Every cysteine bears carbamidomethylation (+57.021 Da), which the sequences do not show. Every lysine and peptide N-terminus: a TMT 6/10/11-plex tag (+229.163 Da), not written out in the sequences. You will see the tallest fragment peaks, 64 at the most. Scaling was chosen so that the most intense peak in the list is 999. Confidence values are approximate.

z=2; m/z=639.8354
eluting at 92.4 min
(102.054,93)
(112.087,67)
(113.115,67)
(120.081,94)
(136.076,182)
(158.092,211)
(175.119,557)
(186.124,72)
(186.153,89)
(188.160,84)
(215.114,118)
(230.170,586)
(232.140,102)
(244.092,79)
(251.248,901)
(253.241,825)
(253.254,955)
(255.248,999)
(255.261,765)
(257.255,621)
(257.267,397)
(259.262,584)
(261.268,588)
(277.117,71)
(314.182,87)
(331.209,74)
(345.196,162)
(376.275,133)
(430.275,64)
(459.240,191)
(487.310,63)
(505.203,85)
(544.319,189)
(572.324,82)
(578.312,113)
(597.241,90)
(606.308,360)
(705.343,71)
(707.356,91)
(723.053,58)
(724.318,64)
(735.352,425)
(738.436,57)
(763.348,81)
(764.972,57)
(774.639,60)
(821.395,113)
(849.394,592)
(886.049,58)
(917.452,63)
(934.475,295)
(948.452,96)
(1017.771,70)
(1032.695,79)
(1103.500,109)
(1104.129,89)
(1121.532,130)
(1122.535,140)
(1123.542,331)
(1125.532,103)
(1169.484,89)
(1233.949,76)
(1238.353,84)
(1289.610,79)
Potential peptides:
- DNFENVVGR, probability 0.99
Modifications: only the fixed ones; Calculated monoisotopic mass: 1277.6567 Da; Explained intensity: 34%; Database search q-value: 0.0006
Peaks accounted for:
(102.054,93) imm. E
(112.087,67) imm. R-NH3
(113.115,67) ?
(120.081,94) imm. F
(136.076,182) ?
(158.092,211) y1-NH3
(175.119,557) y1
(186.124,72) ?
(186.153,89) ?
(188.160,84) ?
(215.114,118) y2-NH3
(230.170,586) cleaved tag
(232.140,102) y2
(244.092,79) ?
(251.248,901) ?
(253.241,825) ?
(253.254,955) ?
(255.248,999) ?
(255.261,765) ?
(257.255,621) ?
(257.267,397) ?
(259.262,584) ?
(261.268,588) ?
(277.117,71) ?
(314.182,87) y3-NH3
(331.209,74) y3
(345.196,162) b1
(376.275,133) ?
(430.275,64) y4
(459.240,191) b2
(487.310,63) ?
(505.203,85) internal NFEN
(544.319,189) y5
(572.324,82) ?
(578.312,113) a3
(597.241,90) ?
(606.308,360) b3
(705.343,71) ?
(707.356,91) a4
(723.053,58) ?
(724.318,64) ?
(735.352,425) b4
(738.436,57) ?
(763.348,81) ?
(764.972,57) ?
(774.639,60) ?
(821.395,113) a5
(849.394,592) b5
(886.049,58) ?
(917.452,63) y8-NH3
(934.475,295) y8
(948.452,96) b6
(1017.771,70) ?
(1032.695,79) ?
(1103.500,109) ?
(1104.129,89) ?
(1121.532,130) ?
(1122.535,140) ?
(1123.542,331) ?
(1125.532,103) ?
(1169.484,89) ?
(1233.949,76) ?
(1238.353,84) ?
(1289.610,79) ?

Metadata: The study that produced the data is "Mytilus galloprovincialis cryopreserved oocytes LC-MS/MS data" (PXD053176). The sample analysed here came from Mytilus galloprovincialis. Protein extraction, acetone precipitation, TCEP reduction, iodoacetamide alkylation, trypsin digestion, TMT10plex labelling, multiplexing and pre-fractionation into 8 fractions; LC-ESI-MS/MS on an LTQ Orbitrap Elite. Recorded for this sample: material: oocytes; multiplexed conditions: seawater control, DMSO 1.5 M, ethylene glycol 1.5 M, each cryoprotectant with flash freezing or monitored slow freezing; fraction: 2. Digest: trypsin. The peptides were measured on LTQ Orbitrap Elite.